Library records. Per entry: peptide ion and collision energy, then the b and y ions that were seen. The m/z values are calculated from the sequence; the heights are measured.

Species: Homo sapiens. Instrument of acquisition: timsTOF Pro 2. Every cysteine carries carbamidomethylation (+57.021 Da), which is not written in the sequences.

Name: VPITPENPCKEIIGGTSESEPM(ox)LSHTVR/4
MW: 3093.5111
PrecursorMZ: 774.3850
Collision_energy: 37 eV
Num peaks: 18
274.187 49 y2
310.213 57 b3
411.260 100 b4
478.753 59 y8++
512.294 29 y4
599.326 49 y5
637.356 30 b6
689.855 4 b12++
712.410 22 y6
751.398 33 b7
773.862 46 y14++
774.908 70 b14++
802.373 56 y15++
848.451 56 b8
853.943 63 b16++
956.498 39 y8
1070.017 46 b20++
1172.573 33 y10

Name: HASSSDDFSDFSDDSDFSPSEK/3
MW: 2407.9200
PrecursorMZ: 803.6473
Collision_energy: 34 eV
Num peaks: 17
470.199 76 b5
598.728 78 b11++
642.244 71 b12++
680.781 100 y12++
694.341 53 y6
700.253 91 b7
738.294 97 y13++
809.368 66 y7
847.322 56 b8
896.400 89 y8
975.351 64 b18++
1011.427 49 y9
1049.381 53 b10
1067.393 59 b20++
1126.453 41 y10
1196.449 77 b11
1360.554 36 y12

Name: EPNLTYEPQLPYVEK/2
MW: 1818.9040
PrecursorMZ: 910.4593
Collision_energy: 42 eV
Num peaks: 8
276.155 55 y2
454.230 59 b4
538.287 56 y4
555.277 50 b5
635.340 100 y5
973.535 36 y8
1102.578 27 y9
1366.689 25 y11

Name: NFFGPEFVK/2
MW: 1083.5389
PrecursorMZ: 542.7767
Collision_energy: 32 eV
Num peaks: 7
262.119 30 b2
393.250 21 y3
409.187 23 b3
522.292 15 y4
619.345 20 y5
676.366 100 y6
823.435 66 y7

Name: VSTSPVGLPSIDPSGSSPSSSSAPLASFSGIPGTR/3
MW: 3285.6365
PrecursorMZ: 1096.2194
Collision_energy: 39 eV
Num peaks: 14
430.241 100 y4
571.309 77 b6
600.346 56 y6
601.830 41 y12++
637.349 53 y13++
687.378 49 y7
724.381 85 y15++
741.414 46 b8
834.447 8 y8
859.939 42 y18++
1038.583 29 b11
1153.610 21 b12
1202.653 21 y12
1273.622 25 y27++

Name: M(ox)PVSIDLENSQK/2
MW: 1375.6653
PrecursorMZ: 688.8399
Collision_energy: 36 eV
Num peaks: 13
245.095 48 b2
344.164 62 b3
362.203 83 y3
476.246 100 y4
605.289 45 y5
659.307 47 b6
718.373 66 y6
772.391 38 b7
833.400 74 y7
946.484 55 y8
1033.516 88 y9
1102.509 11 b10
1132.584 39 y10

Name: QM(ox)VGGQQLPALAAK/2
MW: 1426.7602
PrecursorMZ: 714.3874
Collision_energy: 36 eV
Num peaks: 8
375.170 89 b3
402.271 100 y4
570.361 39 y6
683.445 28 y7
811.504 70 y8
996.584 52 y10
1026.504 15 b10
1152.674 71 y12

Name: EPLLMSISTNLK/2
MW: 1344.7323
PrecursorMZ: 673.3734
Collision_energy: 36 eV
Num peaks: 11
340.187 30 b3
374.240 33 y3
453.271 33 b4
475.287 35 y4
562.320 47 y5
584.311 26 b5
675.404 100 y6
762.436 74 y7
893.476 47 y8
1006.560 24 y9
1119.644 33 y10

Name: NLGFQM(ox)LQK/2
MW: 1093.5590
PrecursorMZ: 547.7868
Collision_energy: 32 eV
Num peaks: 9
228.134 38 b2
275.171 38 y2
285.156 26 b3
388.255 34 y3
432.224 18 b4
535.291 38 y4
663.349 42 y5
810.418 50 y6
867.439 100 y7